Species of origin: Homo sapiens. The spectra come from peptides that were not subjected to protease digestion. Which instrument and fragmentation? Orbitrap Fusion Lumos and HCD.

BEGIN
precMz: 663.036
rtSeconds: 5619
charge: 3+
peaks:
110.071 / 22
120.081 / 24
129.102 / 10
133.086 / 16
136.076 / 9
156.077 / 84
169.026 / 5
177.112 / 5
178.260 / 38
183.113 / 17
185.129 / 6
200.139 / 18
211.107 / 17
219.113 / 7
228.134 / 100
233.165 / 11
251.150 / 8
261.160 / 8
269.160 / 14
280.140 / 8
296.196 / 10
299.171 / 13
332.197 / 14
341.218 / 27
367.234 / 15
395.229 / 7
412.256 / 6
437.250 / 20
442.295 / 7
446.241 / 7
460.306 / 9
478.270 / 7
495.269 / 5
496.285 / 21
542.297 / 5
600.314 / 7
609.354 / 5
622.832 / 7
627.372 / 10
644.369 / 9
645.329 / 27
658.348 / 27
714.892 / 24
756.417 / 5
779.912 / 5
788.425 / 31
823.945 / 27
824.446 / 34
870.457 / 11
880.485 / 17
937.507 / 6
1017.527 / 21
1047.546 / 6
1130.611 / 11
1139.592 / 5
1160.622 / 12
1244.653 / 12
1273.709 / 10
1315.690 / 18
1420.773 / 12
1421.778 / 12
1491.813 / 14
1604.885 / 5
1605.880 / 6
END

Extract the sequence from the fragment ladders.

The precursor at m/z 663.036 with charge 3+ has a neutral mass of 1986.086 Da.

y ladder, read from the C-terminal end, beginning with water plus a proton (19.018):
y1 156.077: +137.059 = H
y2 269.160: +113.083 = L/I
y4 437.250: +168.090 = a gap (could be A + P, in either order)
y5 600.314: +163.064 = Y
y6 756.417: +156.103 = R
y7 870.457: +114.040 = N
y8 1017.527: +147.070 = F
y9 1130.611: +113.084 = L/I
y10 1244.653: +114.042 = N
y11 1315.690: +71.037 = A
Mass difference, last y ion to MH+: 671.40 = a gap that this step does not resolve

b fragments, read from the N-terminus, starting with one proton (1.007):
b2 228.134: +227.127 = a gap (could be A + R, or L/I + N, or Q + V, in either order)
b3 341.218: +113.084 = L/I
b4 412.256: +71.038 = A

Across the two ladders, b 412.256 to the complement of y 1315.690: 260.15 = a gap (could be F + L/I, in either order)

Partial sequence: [gap 227.127]LA[gap 260.15]ANLFNRY[gap 168.090]LH. Read L as L or I.

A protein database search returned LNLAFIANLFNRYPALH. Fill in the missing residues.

227.127 Da is LN, whose residues add up to 227.127.
260.15 Da is FI, whose residues add up to 260.152.
168.090 Da is PA, whose residues add up to 168.090.
Its calculated mass is 1986.084 Da, and the precursor gives 1986.086.

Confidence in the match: very strong
What each peak is: 110.071 immonium H, 120.081 immonium F, 136.076 immonium Y, 156.077 y1, 185.129 internal LA, 200.139 a2, 211.107 b2-NH3, 219.113 internal AF, 228.134 b2, 233.165 internal FI-CO, 251.150 y2-H2O, 261.160 internal FI, 269.160 y2, 299.171 internal NLA, 332.197 internal LAF, 341.218 b3, 395.229 b4-NH3, 412.256 b4, 437.250 y4, 446.241 internal NLAF, 542.297 b5-NH3, 600.314 y5, 622.832 y10 2+, 658.348 y11 2+, 714.892 y12 2+, 756.417 y6, 779.912 y13-NH3 2+, 788.425 y13 2+, 823.945 y14 2+, 824.446 y14 2+ 13C, 870.457 y7, 880.485 y15 2+, 937.507 y16 2+, 1017.527 y8, 1130.611 y9, 1244.653 y10, 1315.690 y11